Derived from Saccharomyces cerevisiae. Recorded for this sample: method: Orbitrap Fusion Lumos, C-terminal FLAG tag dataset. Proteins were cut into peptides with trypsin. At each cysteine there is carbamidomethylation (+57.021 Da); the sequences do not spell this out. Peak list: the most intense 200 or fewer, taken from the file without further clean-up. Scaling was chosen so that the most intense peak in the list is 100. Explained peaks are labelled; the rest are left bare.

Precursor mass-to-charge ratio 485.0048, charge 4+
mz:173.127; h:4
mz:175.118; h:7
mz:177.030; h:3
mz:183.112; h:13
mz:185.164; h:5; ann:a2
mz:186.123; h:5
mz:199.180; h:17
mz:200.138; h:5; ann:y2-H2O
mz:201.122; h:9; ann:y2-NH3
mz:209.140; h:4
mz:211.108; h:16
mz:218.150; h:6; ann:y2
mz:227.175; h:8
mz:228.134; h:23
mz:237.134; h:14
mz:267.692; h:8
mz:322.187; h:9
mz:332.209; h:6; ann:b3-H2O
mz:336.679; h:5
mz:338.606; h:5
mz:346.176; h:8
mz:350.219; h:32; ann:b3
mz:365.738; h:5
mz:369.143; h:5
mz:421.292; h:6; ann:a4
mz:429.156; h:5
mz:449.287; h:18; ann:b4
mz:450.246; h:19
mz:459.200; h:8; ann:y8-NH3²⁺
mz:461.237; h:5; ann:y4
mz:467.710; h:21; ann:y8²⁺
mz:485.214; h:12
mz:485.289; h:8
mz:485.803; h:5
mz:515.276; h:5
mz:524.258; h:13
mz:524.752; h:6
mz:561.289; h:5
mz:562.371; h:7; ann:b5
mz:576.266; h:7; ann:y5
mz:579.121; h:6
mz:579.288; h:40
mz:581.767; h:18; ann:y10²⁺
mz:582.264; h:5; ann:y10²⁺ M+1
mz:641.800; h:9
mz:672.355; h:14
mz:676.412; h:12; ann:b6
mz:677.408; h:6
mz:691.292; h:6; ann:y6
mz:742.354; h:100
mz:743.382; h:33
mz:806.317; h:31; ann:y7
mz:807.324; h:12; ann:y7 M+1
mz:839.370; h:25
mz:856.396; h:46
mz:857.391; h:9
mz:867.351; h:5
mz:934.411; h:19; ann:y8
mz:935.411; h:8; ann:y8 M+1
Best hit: IVHVINVDIKDDDENAK (confidence 99%)
Theoretical neutral mass: 1935.9902 Da
Share of listed intensity explained: 32%
Cleavages seen: 11 of 16
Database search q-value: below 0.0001
Organism: Saccharomyces cerevisiae
Residues whose order the peaks leave open: I1-H3, D8-I9, E14-N15, A16-K17
Another precursor seems to contribute: LNYEQFR (2+), giving y1 175.118; b2 228.134; y2 322.187; y3 450.246; y4 579.288; y5 742.354; y6 856.396